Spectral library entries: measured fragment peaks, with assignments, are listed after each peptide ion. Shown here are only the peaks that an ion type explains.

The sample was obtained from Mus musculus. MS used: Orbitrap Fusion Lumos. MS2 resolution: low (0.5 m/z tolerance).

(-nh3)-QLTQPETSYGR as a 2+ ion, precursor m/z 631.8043
136.10   11% Y immonium
175.04   22% y1
197.17   9% a2
215.09   16% y2-NH3
225.15   18% b2
232.09   12% y2
308.15   15% b3-H2O
326.14   21% b3
395.09   10% y3
405.26   11% y7 2+
436.12   9% b4-H2O
482.20   15% y4
583.19   31% y5
584.33   9% y5 isotope
809.34   100% y7
810.30   47% y7 isotope
Match probability: 99%

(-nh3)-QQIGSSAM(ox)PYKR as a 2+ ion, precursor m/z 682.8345
175.13   73% y1
212.07   27% a2
240.13   75% b2
285.16   15% y2-H2O
303.23   14% y2
325.21   28% a3
353.20   41% b3
410.15   38% b4
479.32   27% b5-H2O
497.34   19% b5
506.95   15% y9 2+
546.26   21% y4-NH3
563.25   100% y4
564.23   33% y4 isotope
710.26   16% y5
1012.42   20% y9
Match probability: 99%

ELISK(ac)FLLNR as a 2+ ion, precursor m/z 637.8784
175.14   80% y1
215.14   100% a2
243.12   44% b2
356.23   31% b3
402.22   35% y3
515.24   36% y4
662.36   57% y5
919.47   70% y7
920.53   32% y7 isotope
Match probability: 99%

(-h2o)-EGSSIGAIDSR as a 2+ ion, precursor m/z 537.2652
157.01   9% y1-H2O
169.05   8% b2
175.06   17% y1
256.04   7% b3
262.15   100% y2
315.13   10% a4
325.11   32% b4-H2O
343.15   13% b4
360.11   10% y3-NH3
377.17   13% y3
410.20   8% y8 2+
428.20   7% a5
490.16   14% y4
513.19   6% b6
561.25   14% y5
562.21   6% y5 isotope
600.33   6% y6-H2O
618.21   95% y6
619.21   35% y6 isotope
731.38   8% y7
Match probability: 99%